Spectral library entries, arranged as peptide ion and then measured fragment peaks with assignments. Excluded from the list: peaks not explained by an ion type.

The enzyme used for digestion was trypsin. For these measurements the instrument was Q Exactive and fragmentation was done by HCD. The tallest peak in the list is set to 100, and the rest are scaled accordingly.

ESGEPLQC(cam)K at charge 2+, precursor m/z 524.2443
101.071: I = 13 = imm Q
102.056: I = 41 = a1
129.103: I = 19 = y1-H2O
147.113: I = 8 = y1
187.072: I = 58 = int GE
189.087: I = 11 = a2
199.072: I = 14 = b2-H2O
274.103: I = 10 = b3
307.144: I = 28 = y2
323.173: I = 37 = y5(2+)
339.204: I = 14 = int PLQ
417.194: I = 12 = y3-H2O
418.176: I = 17 = y3-NH3
435.205: I = 14 = y3
499.236: I = 7 = int PLQC(cam)
548.286: I = 12 = y4
645.340: I = 100 = y5
831.406: I = 14 = y7
918.449: I = 8 = y8
Confidence in the match: confident

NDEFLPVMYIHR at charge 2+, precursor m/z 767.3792
102.056: I = 7 = imm E
110.072: I = 8 = imm H
120.081: I = 26 = imm F
136.076: I = 17 = imm Y
175.120: I = 15 = y1
183.150: I = 6 = int LP-CO
211.145: I = 6 = int LP
230.078: I = 26 = b2
277.120: I = 8 = int EF
312.179: I = 11 = y2
359.121: I = 39 = b3
506.186: I = 17 = b4
915.489: I = 100 = y7
1028.580: I = 19 = y8
1175.643: I = 11 = y9
Confidence in the match: confident

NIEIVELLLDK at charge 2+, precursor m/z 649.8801
102.056: I = 7 = imm E
129.103: I = 5 = y1-H2O
147.113: I = 6 = y1
200.140: I = 100 = a2
201.123: I = 7 = int VE-CO
211.108: I = 4 = b2-NH3
215.140: I = 6 = int IE-CO
228.135: I = 35 = b2
229.117: I = 5 = int VE
243.135: I = 8 = int IE
262.140: I = 9 = y2
342.203: I = 10 = int EIV
356.220: I = 4 = int IEI
357.177: I = 21 = b3
375.225: I = 12 = y3
453.235: I = 4 = b4-NH3
455.288: I = 8 = int IEIV
470.258: I = 4 = b4
471.246: I = 6 = int EIVE
488.309: I = 10 = y4
601.394: I = 9 = y5
730.436: I = 12 = y6
829.502: I = 26 = y7
942.589: I = 20 = y8
1053.619: I = 5 = y9-H2O
1071.631: I = 42 = y9
Confidence in the match: confident